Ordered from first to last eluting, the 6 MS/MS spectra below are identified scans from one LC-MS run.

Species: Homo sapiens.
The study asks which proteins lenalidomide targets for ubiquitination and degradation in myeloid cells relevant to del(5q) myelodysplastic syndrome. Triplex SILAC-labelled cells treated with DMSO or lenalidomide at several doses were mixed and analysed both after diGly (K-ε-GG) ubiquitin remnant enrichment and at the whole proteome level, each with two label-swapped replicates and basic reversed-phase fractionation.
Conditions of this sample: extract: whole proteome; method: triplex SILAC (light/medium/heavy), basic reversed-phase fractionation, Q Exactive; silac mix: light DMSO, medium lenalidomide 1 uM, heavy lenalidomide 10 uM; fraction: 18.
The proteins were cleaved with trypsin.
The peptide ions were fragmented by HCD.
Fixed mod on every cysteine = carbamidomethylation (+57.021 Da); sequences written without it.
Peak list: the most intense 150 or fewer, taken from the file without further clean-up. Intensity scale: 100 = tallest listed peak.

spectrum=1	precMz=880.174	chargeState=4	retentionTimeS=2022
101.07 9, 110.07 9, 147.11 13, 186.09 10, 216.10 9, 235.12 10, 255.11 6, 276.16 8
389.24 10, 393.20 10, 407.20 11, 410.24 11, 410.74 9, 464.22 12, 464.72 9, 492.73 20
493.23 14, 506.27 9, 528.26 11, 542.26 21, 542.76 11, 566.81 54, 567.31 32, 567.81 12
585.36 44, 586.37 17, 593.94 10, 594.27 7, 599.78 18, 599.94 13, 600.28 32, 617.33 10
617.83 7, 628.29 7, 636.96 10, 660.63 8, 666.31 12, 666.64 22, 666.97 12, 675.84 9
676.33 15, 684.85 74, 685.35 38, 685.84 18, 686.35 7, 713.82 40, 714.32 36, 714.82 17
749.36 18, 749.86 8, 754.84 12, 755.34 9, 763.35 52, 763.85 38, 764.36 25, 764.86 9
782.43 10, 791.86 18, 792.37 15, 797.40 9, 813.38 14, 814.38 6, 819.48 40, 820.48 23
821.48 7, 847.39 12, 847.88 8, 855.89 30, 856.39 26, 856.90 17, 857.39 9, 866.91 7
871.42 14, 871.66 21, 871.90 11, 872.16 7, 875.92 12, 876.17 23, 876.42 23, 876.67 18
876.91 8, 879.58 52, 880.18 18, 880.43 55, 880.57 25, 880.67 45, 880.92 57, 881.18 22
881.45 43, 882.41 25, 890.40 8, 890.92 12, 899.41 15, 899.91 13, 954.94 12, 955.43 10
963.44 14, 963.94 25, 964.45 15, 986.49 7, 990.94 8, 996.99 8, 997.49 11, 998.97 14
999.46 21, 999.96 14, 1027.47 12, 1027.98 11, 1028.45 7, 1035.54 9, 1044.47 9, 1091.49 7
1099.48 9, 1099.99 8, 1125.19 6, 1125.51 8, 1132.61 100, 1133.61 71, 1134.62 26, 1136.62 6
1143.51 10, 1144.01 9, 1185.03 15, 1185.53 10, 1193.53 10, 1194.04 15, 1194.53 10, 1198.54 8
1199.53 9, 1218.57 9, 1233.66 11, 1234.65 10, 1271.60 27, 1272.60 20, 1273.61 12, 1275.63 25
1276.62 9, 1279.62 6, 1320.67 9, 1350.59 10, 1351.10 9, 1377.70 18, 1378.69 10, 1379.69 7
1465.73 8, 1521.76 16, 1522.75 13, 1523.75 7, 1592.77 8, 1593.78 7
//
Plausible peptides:
1) NRGSGFGHNGVDGNGVGQSQAGSGSTPSEPHPVLEK: confident, 99%
Elemental formula: C145H225N49O54
Calculated monoisotopic mass: 3516.6366 Da
Explained intensity: 60%
Organism: Homo sapiens
Stretches of unproven order: N1-G7, N14-G15, S28-E29, P30-H31, P32-V33
Fragment matches:
Imm-Q: 101.07
Imm-H: 110.07
y1: 147.11
int(GQ): 186.09
int(QS): 216.10
int(PH): 235.12
y2: 276.16
y3: 389.24
b8 2+: 407.20
y7 2+: 410.24
y7 2+ isotope: 410.74
b9 2+: 464.22
b9 2+ isotope: 464.72
b10 2+: 492.73
b10 2+ isotope: 493.23
b17 3+: 528.26
b11 2+: 542.26
b11 2+ isotope: 542.76
y10 2+: 566.81
y10 2+ isotope: 567.31
y10 2+ 2nd isotope: 567.81
y5: 585.36
y5 isotope: 586.37
b12 2+: 599.78
b19 3+: 599.94
y11 2+: 617.33
y11 2+ isotope: 617.83
b13 2+: 628.29
b21 3+: 666.31
b21 3+ isotope: 666.64
b21 3+ 2nd isotope: 666.97
b7: 676.33
b15 2+: 713.82
b15 2+ isotope: 714.32
b15 2+ 2nd isotope: 714.82
b16-NH3 2+: 754.84
b16-NH3 2+ isotope: 755.34
b16 2+: 763.35
b16 2+ isotope: 763.85
b16 2+ 2nd isotope: 764.36
b16 2+ 3rd isotope: 764.86
b17 2+: 791.86
b17 2+ isotope: 792.37
b8: 813.38
b8 isotope: 814.38
y7: 819.48
y7 isotope: 820.48
y7 2nd isotope: 821.48
b18-NH3 2+: 847.39
b18 2+: 855.89
b18 2+ isotope: 856.39
b18 2+ 2nd isotope: 856.90
p-NH3 4+: 875.92
p-NH3 4+ isotope: 876.17
p-NH3 4+ 2nd isotope: 876.42
p-NH3 4+ 3rd isotope: 876.67
b19-H2O 2+: 890.40
b19 2+: 899.41
b19 2+ isotope: 899.91
b20-NH3 2+: 954.94
b20 2+: 963.44
b20 2+ isotope: 963.94
b20 2+ 2nd isotope: 964.45
y20 2+: 996.99
y20 2+ isotope: 997.49
b21 2+: 998.97
b21 2+ isotope: 999.46
b21 2+ 2nd isotope: 999.96
b22 2+: 1027.47
b22 2+ isotope: 1027.98
y9: 1035.54
b24 2+: 1099.48
b24 2+ isotope: 1099.99
y10: 1132.61
y10 isotope: 1133.61
y10 2nd isotope: 1134.62
b26-NH3 2+: 1185.03
b26-NH3 2+ isotope: 1185.53
b26 2+: 1193.53
b12: 1198.54
y11: 1233.66
y12: 1320.67
y13: 1377.70
y15: 1521.76
y15 isotope: 1522.75
y15 2nd isotope: 1523.75

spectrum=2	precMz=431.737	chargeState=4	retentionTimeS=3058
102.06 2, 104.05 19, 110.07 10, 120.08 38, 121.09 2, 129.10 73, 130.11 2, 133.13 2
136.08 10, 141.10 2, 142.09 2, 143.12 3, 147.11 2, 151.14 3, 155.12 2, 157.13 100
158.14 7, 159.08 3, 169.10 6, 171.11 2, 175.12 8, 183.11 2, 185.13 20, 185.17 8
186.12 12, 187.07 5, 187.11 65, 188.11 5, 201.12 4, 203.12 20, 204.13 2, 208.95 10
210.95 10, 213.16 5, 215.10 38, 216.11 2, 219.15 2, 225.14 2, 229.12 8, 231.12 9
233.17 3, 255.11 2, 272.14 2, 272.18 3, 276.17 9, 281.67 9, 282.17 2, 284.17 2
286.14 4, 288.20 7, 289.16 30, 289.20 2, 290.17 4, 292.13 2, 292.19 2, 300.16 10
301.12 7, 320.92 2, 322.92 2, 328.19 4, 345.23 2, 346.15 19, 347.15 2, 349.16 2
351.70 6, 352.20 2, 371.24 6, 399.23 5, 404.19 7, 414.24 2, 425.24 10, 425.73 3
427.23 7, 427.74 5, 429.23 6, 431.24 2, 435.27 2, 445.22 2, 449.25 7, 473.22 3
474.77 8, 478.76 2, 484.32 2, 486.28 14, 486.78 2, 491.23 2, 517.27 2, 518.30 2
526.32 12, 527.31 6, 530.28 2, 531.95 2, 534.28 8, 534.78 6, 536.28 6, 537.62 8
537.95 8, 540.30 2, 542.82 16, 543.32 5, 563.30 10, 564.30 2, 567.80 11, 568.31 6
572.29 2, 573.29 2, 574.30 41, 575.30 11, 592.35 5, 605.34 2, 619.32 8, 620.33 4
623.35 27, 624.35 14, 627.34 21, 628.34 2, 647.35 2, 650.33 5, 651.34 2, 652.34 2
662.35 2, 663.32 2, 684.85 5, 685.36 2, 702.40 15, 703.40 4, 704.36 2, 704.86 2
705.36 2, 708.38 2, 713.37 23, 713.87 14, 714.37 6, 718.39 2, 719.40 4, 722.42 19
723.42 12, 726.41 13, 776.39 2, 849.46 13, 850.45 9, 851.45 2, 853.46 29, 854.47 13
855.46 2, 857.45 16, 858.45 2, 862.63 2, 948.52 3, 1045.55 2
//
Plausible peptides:
1) IGKGSFGEVFKGIDNR: confident, 99%
Elemental formula: C77H122N22O23
Calculated monoisotopic mass: 1722.9053 Da
Explained intensity: 28%
Stretches of unproven order: S5-F6
Fragment matches:
Imm-E: 102.06
Imm-F: 120.08
Imm-F isotope: 121.09
b3-H2O 2+: 141.10
a2: 143.12
b2: 171.11
y1: 175.12
y2-NH3: 272.14
int(GEV): 286.14
y2: 289.16
y2 isotope: 290.17
int(GSF): 292.13
int(GSFG): 349.16
y6 2+: 351.70
y6 2+ isotope: 352.20
y3: 404.19
int(KGID): 414.24
y7 2+: 425.24
p-H2O 4+: 427.23
b9-H2O 2+: 429.23
y8 2+: 474.77
y4: 517.27
y15 3+: 537.62
y15 3+ isotope: 537.95
y10 2+: 567.80
y10 2+ isotope: 568.31
y5: 574.30
y5 isotope: 575.30
b7: 647.35
y12 2+: 684.85
y6: 702.40
y6 isotope: 703.40
y13-H2O 2+: 704.36
y13-NH3 2+: 704.86
y13-NH3 2+ isotope: 705.36
y13 2+: 713.37
y13 2+ isotope: 713.87
y13 2+ 2nd isotope: 714.37
b14 2+: 718.39
b8: 776.39
y7: 849.46
b9-H2O: 857.45
b9-H2O isotope: 858.45
y8: 948.52

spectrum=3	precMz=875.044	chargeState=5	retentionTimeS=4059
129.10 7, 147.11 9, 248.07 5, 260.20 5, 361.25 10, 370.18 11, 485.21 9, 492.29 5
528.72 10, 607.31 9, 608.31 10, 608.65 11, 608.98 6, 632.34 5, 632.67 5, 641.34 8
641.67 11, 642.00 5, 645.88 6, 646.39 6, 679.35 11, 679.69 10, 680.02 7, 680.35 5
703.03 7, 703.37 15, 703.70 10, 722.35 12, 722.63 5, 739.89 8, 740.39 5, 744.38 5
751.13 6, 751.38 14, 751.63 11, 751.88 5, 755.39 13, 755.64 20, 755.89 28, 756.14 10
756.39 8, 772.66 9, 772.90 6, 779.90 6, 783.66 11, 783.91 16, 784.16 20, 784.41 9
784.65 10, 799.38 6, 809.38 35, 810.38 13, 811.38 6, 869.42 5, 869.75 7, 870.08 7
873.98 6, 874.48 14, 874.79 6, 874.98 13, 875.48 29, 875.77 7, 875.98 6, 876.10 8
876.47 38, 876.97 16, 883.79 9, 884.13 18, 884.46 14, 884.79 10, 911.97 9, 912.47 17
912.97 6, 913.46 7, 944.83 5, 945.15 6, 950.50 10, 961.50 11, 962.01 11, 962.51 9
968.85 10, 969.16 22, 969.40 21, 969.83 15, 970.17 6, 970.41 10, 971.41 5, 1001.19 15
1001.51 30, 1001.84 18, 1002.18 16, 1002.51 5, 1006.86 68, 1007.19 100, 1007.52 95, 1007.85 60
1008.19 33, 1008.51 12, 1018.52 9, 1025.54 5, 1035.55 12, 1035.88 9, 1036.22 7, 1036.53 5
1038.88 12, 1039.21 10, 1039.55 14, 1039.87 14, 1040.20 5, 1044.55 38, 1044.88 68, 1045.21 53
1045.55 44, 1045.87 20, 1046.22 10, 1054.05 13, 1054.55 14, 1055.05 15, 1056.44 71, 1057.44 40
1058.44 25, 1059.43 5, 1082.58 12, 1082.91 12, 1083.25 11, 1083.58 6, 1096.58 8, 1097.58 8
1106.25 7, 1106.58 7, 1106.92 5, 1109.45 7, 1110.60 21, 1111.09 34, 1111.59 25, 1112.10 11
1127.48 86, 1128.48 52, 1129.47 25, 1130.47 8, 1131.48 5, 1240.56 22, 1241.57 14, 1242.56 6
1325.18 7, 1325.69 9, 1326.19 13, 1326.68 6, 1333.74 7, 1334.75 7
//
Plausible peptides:
1) LGQDRPIKTFQGHTNEVNAIKWDPTGNLLASCSDDMTLK: confident, 99%
Elemental formula: C188H300N54O62S2
Calculated monoisotopic mass: 4370.1424 Da
Explained intensity: 59%
Organism: Homo sapiens
Stretches of unproven order: L1-H13, T14-E16, K21-D23, P24-G26
Fragment matches:
y1-H2O: 129.10
y1: 147.11
int(SC): 248.07
y2: 260.20
y3: 361.25
int(PTGN): 370.18
y8 2+: 485.21
y4: 492.29
y9 2+: 528.72
y5: 607.31
b16 3+: 608.31
b16 3+ isotope: 608.65
b16 3+ 2nd isotope: 608.98
b17 3+: 641.34
b17 3+ isotope: 641.67
b17 3+ 2nd isotope: 642.00
b18 3+: 679.35
b18 3+ isotope: 679.69
b18 3+ 2nd isotope: 680.02
b18 3+ 3rd isotope: 680.35
b19 3+: 703.03
b19 3+ isotope: 703.37
b19 3+ 2nd isotope: 703.70
y6: 722.35
b13 2+: 739.89
b13 2+ isotope: 740.39
y7: 809.38
y7 isotope: 810.38
y7 2nd isotope: 811.38
b23 3+: 883.79
b23 3+ isotope: 884.13
b23 3+ 2nd isotope: 884.46
b23 3+ 3rd isotope: 884.79
b16 2+: 911.97
b17 2+: 961.50
b17 2+ isotope: 962.01
b17 2+ 2nd isotope: 962.51
b26 3+: 968.85
y8: 969.40
y8 isotope: 970.41
y8 2nd isotope: 971.41
b27 3+: 1006.86
b27 3+ isotope: 1007.19
b27 3+ 2nd isotope: 1007.52
b27 3+ 3rd isotope: 1007.85
b18 2+: 1018.52
b28 3+: 1044.55
b28 3+ isotope: 1044.88
b28 3+ 2nd isotope: 1045.21
b28 3+ 3rd isotope: 1045.55
b19 2+: 1054.05
b19 2+ isotope: 1054.55
b19 2+ 2nd isotope: 1055.05
y9: 1056.44
y9 isotope: 1057.44
y9 2nd isotope: 1058.44
y10-H2O: 1109.45
b20 2+: 1110.60
y10: 1127.48
y10 isotope: 1128.48
y10 2nd isotope: 1129.47
y10 3rd isotope: 1130.47
y11: 1240.56
y11 isotope: 1241.57
y11 2nd isotope: 1242.56
b23 2+: 1325.18

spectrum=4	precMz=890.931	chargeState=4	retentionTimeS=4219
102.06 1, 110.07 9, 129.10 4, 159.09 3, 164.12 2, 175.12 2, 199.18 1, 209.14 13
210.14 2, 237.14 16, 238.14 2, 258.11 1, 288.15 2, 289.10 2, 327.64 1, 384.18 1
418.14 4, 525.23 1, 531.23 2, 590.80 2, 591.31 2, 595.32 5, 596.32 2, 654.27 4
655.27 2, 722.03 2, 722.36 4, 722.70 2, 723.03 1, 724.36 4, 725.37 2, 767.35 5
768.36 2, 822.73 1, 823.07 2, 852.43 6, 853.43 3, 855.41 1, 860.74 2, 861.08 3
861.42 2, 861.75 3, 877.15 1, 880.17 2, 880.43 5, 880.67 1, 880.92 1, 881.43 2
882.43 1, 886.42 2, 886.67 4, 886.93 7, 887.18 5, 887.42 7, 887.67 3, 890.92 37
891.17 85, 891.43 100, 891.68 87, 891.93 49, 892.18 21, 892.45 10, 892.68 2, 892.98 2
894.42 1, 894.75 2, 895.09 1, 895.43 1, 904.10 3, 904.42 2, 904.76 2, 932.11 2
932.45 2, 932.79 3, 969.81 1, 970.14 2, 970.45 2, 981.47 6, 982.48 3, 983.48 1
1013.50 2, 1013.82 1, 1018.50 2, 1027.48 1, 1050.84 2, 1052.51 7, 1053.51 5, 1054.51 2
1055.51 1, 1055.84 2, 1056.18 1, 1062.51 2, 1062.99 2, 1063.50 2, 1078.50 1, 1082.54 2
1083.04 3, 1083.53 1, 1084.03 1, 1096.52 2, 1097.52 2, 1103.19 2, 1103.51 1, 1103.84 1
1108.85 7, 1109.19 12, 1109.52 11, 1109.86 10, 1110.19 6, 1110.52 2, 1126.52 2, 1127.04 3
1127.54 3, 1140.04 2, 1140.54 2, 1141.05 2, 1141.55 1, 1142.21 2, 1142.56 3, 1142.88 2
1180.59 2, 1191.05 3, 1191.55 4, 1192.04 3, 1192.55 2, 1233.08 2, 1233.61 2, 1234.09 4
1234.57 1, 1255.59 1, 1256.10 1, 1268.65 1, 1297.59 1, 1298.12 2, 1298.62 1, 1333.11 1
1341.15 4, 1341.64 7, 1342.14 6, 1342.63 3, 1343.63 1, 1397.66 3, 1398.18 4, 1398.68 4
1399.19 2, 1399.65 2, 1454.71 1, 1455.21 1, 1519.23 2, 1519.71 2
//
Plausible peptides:
1) HVCQEIISEWDEQERIAQEKAEQESGLYR: confident, 99%
Elemental formula: C151H234N44O54S
Calculated monoisotopic mass: 3559.6638 Da
Explained intensity: 74%
Organism: Homo sapiens
Stretches of unproven order: H1-V2, C3-Q4, S8-E9, E12-R15, I16-A17, S25-Y28
Fragment matches:
Imm-E: 102.06
Imm-H: 110.07
Imm-W: 159.09
y1: 175.12
a2: 209.14
a2 isotope: 210.14
b2: 237.14
b2 isotope: 238.14
int(QE): 258.11
int(CQ): 289.10
b5 2+: 327.64
b6 2+: 384.18
int(CQE): 418.14
b4: 525.23
int(CQEI): 531.23
y10 2+: 590.80
y10 2+ isotope: 591.31
y5: 595.32
y5 isotope: 596.32
b5: 654.27
b5 isotope: 655.27
y18 3+: 722.03
y18 3+ isotope: 722.36
y18 3+ 2nd isotope: 722.70
y18 3+ 3rd isotope: 723.03
y6: 724.36
y6 isotope: 725.37
b6: 767.35
b6 isotope: 768.36
y7: 852.43
y7 isotope: 853.43
b21 3+: 860.74
b21 3+ isotope: 861.08
b21 3+ 2nd isotope: 861.42
b21 3+ 3rd isotope: 861.75
b7: 880.43
b7 isotope: 881.43
p-H2O 4+: 886.42
p-NH3 4+: 886.67
p-NH3 4+ isotope: 886.93
p-NH3 4+ 2nd isotope: 887.18
p-NH3 4+ 3rd isotope: 887.42
p 4+: 890.92
p 4+ isotope: 891.17
p 4+ 2nd isotope: 891.43
p 4+ 3rd isotope: 891.68
y22 3+: 894.42
y22 3+ isotope: 894.75
y22 3+ 2nd isotope: 895.09
y23 3+: 932.11
y23 3+ isotope: 932.45
y23 3+ 2nd isotope: 932.79
y24 3+: 969.81
y24 3+ isotope: 970.14
b15 2+: 970.45
y8: 981.47
y9: 1052.51
y9 isotope: 1053.51
b17 2+: 1062.51
b9-H2O: 1078.50
y18 2+: 1082.54
y18 2+ isotope: 1083.04
b9: 1096.52
b9 isotope: 1097.52
y27 3+: 1108.85
y27 3+ isotope: 1109.19
y27 3+ 2nd isotope: 1109.52
y27 3+ 3rd isotope: 1109.86
b18 2+: 1126.52
y19 2+: 1140.04
y19 2+ isotope: 1140.54
y19 2+ 2nd isotope: 1141.05
y19 2+ 3rd isotope: 1141.55
y10: 1180.59
b19 2+: 1191.05
b19 2+ isotope: 1191.55
y20 2+: 1233.08
y22 2+: 1341.15
y22 2+ isotope: 1341.64
y22 2+ 2nd isotope: 1342.14
y22 2+ 3rd isotope: 1342.63
y23 2+: 1397.66

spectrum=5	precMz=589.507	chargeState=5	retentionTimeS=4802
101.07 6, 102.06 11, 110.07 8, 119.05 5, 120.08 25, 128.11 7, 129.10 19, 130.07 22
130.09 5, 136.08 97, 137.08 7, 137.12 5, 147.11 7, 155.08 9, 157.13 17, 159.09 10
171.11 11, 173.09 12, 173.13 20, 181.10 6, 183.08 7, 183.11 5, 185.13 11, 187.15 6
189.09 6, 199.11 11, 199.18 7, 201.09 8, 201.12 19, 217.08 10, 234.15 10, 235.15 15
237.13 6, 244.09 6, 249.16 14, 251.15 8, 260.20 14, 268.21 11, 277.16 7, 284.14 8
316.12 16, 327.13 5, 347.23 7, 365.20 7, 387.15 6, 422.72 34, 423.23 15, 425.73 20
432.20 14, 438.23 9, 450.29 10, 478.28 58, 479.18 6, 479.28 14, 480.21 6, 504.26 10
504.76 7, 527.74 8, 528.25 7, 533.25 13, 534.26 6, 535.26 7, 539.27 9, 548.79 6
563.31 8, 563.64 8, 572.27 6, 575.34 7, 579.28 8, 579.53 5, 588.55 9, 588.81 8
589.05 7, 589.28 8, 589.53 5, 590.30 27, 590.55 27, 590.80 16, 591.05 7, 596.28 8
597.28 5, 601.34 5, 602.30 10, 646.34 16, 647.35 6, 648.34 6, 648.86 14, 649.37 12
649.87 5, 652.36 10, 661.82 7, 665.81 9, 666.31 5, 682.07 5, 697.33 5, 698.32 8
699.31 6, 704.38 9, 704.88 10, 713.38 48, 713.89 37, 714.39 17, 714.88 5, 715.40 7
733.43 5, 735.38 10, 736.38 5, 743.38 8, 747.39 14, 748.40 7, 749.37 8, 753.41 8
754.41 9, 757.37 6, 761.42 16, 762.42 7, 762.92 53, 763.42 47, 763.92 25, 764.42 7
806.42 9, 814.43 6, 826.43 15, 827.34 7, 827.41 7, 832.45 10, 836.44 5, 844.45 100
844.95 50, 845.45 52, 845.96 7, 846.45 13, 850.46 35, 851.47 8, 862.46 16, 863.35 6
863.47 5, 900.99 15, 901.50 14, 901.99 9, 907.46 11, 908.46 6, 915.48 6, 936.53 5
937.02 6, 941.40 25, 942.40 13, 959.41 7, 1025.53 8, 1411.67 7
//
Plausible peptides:
1) EAGSQKDENLALYVENQFREFKLSK: confident, 99%
Elemental formula: C130H203N35O43
Calculated monoisotopic mass: 2942.4774 Da
Explained intensity: 45%
Organism: Homo sapiens
Stretches of unproven order: E1-A2, G3-N9, L10-A11, N16-R19, E20-K22
Fragment matches:
Imm-Q: 101.07
a1: 102.06
Imm-F: 120.08
y1-H2O: 129.10
y1-NH3: 130.09
Imm-Y: 136.08
Imm-Y isotope: 137.08
y1: 147.11
a2: 173.09
b2-H2O: 183.08
b2: 201.09
y2: 234.15
y6 3+: 251.15
b4-H2O: 327.13
y3: 347.23
b9 2+: 480.21
b10-H2O 2+: 527.74
b10-H2O 2+ isotope: 528.25
y13 3+: 563.31
y13 3+ isotope: 563.64
b11 2+: 572.27
y10 2+: 648.86
y10 2+ isotope: 649.37
y10 2+ 2nd isotope: 649.87
b7-H2O: 698.32
y11-H2O 2+: 704.38
y11-H2O 2+ isotope: 704.88
y11 2+: 713.38
y11 2+ isotope: 713.89
y11 2+ 2nd isotope: 714.39
y11 2+ 3rd isotope: 714.88
y6-H2O: 733.43
y12-NH3 2+: 754.41
y12 2+: 762.92
y12 2+ isotope: 763.42
y12 2+ 2nd isotope: 763.92
y12 2+ 3rd isotope: 764.42
y13 2+: 844.45
y13 2+ isotope: 844.95
y13 2+ 2nd isotope: 845.45
y13 2+ 3rd isotope: 845.96
y14 2+: 900.99
y14 2+ isotope: 901.50
y14 2+ 2nd isotope: 901.99
b9-H2O: 941.40
b9-H2O isotope: 942.40
b9: 959.41
Likely interfering peptide: HLGGIPWTYAEDAVPTLTPCR (4+), giving b4 365.20, y3 432.20, b5 478.28, y4 533.25, b6 575.34, y5 646.34, y6 747.39, b7 761.42, b8 862.46, b9 1025.53, b13 1411.67

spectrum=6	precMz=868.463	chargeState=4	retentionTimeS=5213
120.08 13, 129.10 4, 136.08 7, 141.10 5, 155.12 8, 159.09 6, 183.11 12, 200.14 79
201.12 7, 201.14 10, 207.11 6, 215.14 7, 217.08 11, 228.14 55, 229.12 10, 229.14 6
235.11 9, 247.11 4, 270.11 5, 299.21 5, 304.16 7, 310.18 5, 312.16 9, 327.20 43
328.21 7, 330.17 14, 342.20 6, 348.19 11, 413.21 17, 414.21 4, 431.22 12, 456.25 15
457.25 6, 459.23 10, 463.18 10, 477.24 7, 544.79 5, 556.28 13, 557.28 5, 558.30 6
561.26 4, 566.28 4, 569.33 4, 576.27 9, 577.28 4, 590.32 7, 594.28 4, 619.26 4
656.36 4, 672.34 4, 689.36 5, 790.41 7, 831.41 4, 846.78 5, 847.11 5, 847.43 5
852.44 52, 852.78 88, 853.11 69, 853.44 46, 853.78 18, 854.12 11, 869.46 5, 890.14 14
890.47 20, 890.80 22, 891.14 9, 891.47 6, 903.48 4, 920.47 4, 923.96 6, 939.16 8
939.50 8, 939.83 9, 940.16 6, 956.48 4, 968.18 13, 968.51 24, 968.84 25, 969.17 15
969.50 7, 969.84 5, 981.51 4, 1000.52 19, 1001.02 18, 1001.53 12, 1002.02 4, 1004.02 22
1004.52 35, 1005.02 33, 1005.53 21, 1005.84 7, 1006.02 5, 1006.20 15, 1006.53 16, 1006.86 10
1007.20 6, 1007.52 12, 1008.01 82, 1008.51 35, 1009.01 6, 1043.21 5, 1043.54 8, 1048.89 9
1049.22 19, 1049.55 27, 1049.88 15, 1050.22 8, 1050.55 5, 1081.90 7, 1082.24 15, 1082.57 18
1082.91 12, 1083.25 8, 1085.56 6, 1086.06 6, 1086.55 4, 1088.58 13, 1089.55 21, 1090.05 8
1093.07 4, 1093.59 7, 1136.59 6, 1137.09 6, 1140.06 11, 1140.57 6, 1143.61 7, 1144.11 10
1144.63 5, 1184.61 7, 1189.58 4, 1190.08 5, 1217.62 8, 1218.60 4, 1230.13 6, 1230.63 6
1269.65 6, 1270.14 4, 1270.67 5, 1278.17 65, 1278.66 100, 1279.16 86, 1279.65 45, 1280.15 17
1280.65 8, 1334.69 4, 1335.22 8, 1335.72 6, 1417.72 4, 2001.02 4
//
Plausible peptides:
1) NLVELSFLPGDTGKPDVLSASLEGQLTKQEER: confident, 99%
Elemental formula: C151H248N40O53
Calculated monoisotopic mass: 3469.7940 Da
Explained intensity: 65%
Organism: Homo sapiens
Stretches of unproven order: N1-L2, P9-D11, G13-K14, P15-A20, S21-L22, G24-L26, Q29-E30, E31-R32
Fragment matches:
Imm-F: 120.08
int(LS-H2O): 183.11
a2: 200.14
int(LS): 201.12
a2 isotope: 201.14
int(SF-CO): 207.11
int(LT): 215.14
int(DT): 217.08
b2: 228.14
int(VE): 229.12
b2 isotope: 229.14
int(SF): 235.11
int(PGD): 270.11
a3: 299.21
y2: 304.16
b3-NH3: 310.18
int(PDV): 312.16
b3: 327.20
b3 isotope: 328.21
int(LVE): 342.20
int(LSF): 348.19
b4: 456.25
b4 isotope: 457.25
int(ELSF): 477.24
y9 2+: 544.79
int(PGDTGK): 556.28
int(PGDTGK) isotope: 557.28
y4: 561.26
b5: 569.33
b6: 656.36
y5-NH3: 672.34
y5: 689.36
y6: 790.41
y24 3+: 852.44
y24 3+ isotope: 852.78
y24 3+ 2nd isotope: 853.11
y24 3+ 3rd isotope: 853.44
y25 3+: 890.14
y25 3+ isotope: 890.47
y25 3+ 2nd isotope: 890.80
y25 3+ 3rd isotope: 891.14
y26 3+: 939.16
y26 3+ isotope: 939.50
y26 3+ 2nd isotope: 939.83
y26 3+ 3rd isotope: 940.16
y27 3+: 968.18
y27 3+ isotope: 968.51
y27 3+ 2nd isotope: 968.84
y27 3+ 3rd isotope: 969.17
y18 2+: 1000.52
y18 2+ isotope: 1001.02
y18 2+ 2nd isotope: 1001.53
y18 2+ 3rd isotope: 1002.02
y29 3+: 1048.89
y29 3+ isotope: 1049.22
y29 3+ 2nd isotope: 1049.55
y29 3+ 3rd isotope: 1049.88
y30 3+: 1081.90
y30 3+ isotope: 1082.24
y30 3+ 2nd isotope: 1082.57
y30 3+ 3rd isotope: 1082.91
y9: 1088.58
y20 2+: 1093.07
y21 2+: 1143.61
y21 2+ isotope: 1144.11
y10: 1217.62
b12-NH3: 1269.65
b12-NH3 isotope: 1270.67
y24 2+: 1278.17
y24 2+ isotope: 1278.66
y24 2+ 2nd isotope: 1279.16
y24 2+ 3rd isotope: 1279.65
y25 2+: 1334.69
y12: 1417.72